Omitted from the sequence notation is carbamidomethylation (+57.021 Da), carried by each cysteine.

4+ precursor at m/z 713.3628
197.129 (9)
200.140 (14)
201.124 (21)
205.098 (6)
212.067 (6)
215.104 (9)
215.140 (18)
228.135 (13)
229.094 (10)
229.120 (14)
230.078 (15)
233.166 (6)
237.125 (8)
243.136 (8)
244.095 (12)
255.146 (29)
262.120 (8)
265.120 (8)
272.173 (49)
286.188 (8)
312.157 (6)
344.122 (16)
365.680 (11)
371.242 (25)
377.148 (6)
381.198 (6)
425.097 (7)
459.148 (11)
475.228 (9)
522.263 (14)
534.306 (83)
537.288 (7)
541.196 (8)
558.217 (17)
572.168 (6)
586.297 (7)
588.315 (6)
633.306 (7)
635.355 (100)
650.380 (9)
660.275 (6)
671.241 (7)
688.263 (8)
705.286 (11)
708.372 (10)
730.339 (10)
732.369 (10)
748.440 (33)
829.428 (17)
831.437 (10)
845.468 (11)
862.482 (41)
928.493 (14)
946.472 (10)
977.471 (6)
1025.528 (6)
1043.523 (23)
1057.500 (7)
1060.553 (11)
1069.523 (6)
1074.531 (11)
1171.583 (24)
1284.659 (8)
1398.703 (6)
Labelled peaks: 635.355 [y5], 534.306 [y4], 272.173 [y2], 862.482 [y7], 748.440 [y6], 255.146 [y2-NH3], 371.242 [y3], 215.140 [internal LT], 558.217 [b5], 344.122 [internal DNN], 230.078 [internal DN], 200.140 [internal LN-CO], 228.135 [internal LN], 244.095 [internal DQ], 459.148 [internal DNND], 705.286 [b6], 229.094 [internal NN], 215.104 [b2], 197.129 [internal VP], 541.196 [b5-NH3], 237.125 [internal TY-CO], 688.263 [b6-NH3], 265.120 [internal TY], 633.306 [internal PPTEHA], 377.148 [internal NDF]
Ranking:
- VDNNDFPPPTEHAVVDQLNLTYVPR	probable
Modified residues: none
Molecular formula: C127H192N34O41
Calculated monoisotopic mass: 2849.3984 Da
Precursor error: +8.3 ppm
Explained intensity: 60%
Bond coverage: 9 of 24
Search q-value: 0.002
Order not shown by the fragments: V1-D2, N3-D5, P7-L18, P24-R25

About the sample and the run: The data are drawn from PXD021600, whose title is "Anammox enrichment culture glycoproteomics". Species listed for the study: Candidatus Kuenenia stuttgartensis and Candidatus Brocadia sapporoensis. Experimental condition: material: enrichment culture biomass. Protein digestion was performed with trypsin. Instrument: Q Exactive, HCD.